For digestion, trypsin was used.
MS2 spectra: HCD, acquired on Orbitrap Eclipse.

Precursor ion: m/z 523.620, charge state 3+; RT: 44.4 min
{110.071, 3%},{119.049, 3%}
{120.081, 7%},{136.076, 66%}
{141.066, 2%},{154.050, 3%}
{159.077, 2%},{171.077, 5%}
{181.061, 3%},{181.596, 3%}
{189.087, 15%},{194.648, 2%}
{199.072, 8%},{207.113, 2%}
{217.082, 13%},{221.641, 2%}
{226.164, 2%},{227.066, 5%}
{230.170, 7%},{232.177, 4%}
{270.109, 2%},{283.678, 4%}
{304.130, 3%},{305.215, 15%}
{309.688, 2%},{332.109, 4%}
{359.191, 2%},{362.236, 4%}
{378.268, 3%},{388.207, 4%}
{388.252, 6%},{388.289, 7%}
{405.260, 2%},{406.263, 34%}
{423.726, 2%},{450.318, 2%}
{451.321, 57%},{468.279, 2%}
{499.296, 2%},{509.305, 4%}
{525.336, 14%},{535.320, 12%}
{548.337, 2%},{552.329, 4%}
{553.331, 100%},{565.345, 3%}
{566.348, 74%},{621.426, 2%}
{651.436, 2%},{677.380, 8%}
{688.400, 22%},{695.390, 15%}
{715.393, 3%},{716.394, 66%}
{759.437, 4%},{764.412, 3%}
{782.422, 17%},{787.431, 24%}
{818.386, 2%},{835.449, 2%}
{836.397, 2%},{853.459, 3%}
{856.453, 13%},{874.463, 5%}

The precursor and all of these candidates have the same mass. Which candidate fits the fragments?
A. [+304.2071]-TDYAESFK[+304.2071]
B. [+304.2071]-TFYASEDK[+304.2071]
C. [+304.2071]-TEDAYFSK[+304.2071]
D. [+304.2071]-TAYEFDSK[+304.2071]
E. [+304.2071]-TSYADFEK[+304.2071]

Candidate B, [+304.2071]-TFYASEDK[+304.2071].

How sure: very high
Ion assignments: 553.331 b2, 566.348 y2, 716.394 b3, 136.076 Imm-Y, 451.321 y1, 406.263 b1, 787.431 b4, 688.400 a3, 782.422 y4, 189.087 int. SE-CO, 695.390 y3, 305.215 intact tag, 525.336 a2, 856.453 b5-H2O, 217.082 int. SE, 535.320 b2-H2O, 677.380 y3-H2O, 199.072 int. SE-H2O, 120.081 Imm-F, 874.463 b5, 759.437 a4, 332.109 int. SED, 283.678 y2++, 853.459 y5, 764.412 y4-H2O, 378.268 a1, 159.077 int. AS, 548.337 y2-H2O, 226.164 y1++, 141.066 int. AS-H2O, 835.449 y5-H2O